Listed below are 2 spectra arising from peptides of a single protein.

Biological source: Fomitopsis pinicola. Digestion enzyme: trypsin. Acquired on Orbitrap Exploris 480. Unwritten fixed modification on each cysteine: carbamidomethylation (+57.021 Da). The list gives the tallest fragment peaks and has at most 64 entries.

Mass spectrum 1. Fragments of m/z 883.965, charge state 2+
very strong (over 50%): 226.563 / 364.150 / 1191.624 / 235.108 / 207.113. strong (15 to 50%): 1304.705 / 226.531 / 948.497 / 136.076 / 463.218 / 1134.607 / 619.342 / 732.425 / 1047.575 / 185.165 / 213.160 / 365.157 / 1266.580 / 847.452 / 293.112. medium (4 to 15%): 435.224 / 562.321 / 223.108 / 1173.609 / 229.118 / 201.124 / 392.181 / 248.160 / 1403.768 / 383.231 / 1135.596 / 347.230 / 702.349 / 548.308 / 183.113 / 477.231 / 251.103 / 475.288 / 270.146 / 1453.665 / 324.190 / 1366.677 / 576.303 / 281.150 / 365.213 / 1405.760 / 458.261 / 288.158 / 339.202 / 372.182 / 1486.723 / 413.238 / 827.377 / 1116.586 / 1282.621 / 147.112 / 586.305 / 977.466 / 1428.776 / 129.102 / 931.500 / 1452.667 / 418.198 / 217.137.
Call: AYEVLGSVTDLGSQVTK (confidence 99%)
Ion assignments: y1-H2O at 129.10 | imm. Y at 136.08 | y1 at 147.11 | int. VT-H2O at 183.11 | int. VL-CO at 185.17 | int. VT at 201.12 | a2 at 207.11 | int. VL at 213.16 | int. EV at 229.12 | b2 at 235.11 | y2 at 248.16 | int. YE at 293.11 | y3 at 347.23 | b3 at 364.15 | int. YEV at 392.18 | a4 at 435.22 | y4-NH3 at 458.26 | b4 at 463.22 | y4 at 475.29 | a5 at 548.31 | y5 at 562.32 | b5 at 576.30 | y6 at 619.34 | b7-H2O at 702.35 | y7 at 732.43 | y8 at 847.45 | y9 at 948.50 | y10 at 1047.58 | y11-H2O at 1116.59 | y11 at 1134.61 | y12-H2O at 1173.61 | y12 at 1191.62 | y13 at 1304.71 | y14 at 1403.77

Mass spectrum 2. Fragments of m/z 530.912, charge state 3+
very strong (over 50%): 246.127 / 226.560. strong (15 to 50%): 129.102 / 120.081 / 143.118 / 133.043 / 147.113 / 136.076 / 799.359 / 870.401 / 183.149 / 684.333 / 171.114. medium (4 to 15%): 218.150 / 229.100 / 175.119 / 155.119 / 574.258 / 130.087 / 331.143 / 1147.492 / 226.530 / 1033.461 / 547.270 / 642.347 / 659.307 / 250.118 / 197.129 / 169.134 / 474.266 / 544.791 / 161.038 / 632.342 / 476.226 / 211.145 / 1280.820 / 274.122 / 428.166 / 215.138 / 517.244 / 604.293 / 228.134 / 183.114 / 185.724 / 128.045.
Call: CLGLNYADHAEEAK (confidence 99%)
Ion assignments: y1-H2O at 129.10 | y1-NH3 at 130.09 | a1 at 133.04 | imm. Y at 136.08 | int. LG-CO at 143.12 | y1 at 147.11 | int. LG at 171.11 | y2 at 218.15 | int. LN at 228.13 | a2 at 246.13 | b2 at 274.12 | b3 at 331.14 | y5 at 547.27 | y10^2+ at 574.26 | y12^2+ at 659.31 | y6 at 684.33 | y7 at 799.36 | y8 at 870.40 | y9 at 1033.46 | y10 at 1147.49

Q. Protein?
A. Fumarylacetoacetase-like C-terminal domain-containing protein (FOMPIDRAFT_1024504, S8E5Y2, Fomitopsis schrenkii).

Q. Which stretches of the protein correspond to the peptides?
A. AYEVLGSVTDLGSQVTK (46-62), CLGLNYADHAEEAK (85-98).

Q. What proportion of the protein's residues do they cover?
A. 10% of the sequence (31 out of 305 residues).